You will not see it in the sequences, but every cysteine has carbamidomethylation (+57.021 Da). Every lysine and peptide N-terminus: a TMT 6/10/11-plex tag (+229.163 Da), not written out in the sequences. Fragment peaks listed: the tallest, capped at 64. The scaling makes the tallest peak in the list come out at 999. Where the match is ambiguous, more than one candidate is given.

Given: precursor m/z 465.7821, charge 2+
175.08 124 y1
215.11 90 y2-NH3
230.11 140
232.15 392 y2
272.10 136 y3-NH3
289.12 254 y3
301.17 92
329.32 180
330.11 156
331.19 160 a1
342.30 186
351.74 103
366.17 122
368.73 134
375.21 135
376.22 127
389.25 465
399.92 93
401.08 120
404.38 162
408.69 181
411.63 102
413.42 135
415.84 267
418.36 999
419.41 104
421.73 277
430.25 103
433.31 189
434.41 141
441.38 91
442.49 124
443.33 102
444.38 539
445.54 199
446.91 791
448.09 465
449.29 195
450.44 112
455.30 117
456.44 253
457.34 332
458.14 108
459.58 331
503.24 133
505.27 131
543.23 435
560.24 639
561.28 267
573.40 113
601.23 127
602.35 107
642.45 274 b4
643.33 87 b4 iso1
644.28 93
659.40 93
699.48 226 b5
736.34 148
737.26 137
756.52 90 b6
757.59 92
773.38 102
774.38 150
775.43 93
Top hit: EGLLGGR
Conf.: tentative, 50%
Alternative assignments: VSVSPGR [doubtful, 10%]; something unlisted [tentative, 40%]
Different peptides fit this precursor.

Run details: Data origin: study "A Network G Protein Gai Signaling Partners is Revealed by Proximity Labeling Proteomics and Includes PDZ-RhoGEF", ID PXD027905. The sample material stems from Homo sapiens. For digestion, trypsin was used. Fragment spectra were generated by CID and measured on Orbitrap Fusion. Fragment m/z values are accurate only to about 0.5.